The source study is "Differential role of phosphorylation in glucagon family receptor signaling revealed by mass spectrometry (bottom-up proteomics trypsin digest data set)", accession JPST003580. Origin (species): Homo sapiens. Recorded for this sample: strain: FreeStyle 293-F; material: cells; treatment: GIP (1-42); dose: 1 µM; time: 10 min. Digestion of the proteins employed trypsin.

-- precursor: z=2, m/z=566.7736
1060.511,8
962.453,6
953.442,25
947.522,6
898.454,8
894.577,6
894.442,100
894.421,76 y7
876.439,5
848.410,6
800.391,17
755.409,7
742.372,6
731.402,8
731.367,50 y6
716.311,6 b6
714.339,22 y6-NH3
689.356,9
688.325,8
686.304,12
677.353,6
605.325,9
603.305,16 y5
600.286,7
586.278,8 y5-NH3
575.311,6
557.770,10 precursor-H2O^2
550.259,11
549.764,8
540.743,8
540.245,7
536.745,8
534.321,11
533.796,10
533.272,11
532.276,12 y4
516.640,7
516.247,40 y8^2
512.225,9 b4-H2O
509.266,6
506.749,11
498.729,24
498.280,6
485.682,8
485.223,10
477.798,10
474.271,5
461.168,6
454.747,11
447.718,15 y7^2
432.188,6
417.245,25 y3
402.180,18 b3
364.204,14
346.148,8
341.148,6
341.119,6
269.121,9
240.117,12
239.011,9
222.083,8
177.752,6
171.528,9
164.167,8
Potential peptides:
1. THYQADIER (prob. 99%)
Modifications: none
Precursor mass error: +1.6 ppm
Explained intensity: 36%
Backbone bonds with an ion: 6 of 8
Protein match: Fatty acid CoA ligase Acsl3 (ACSL3, O95573)
Neutral mass: 1131.533 Da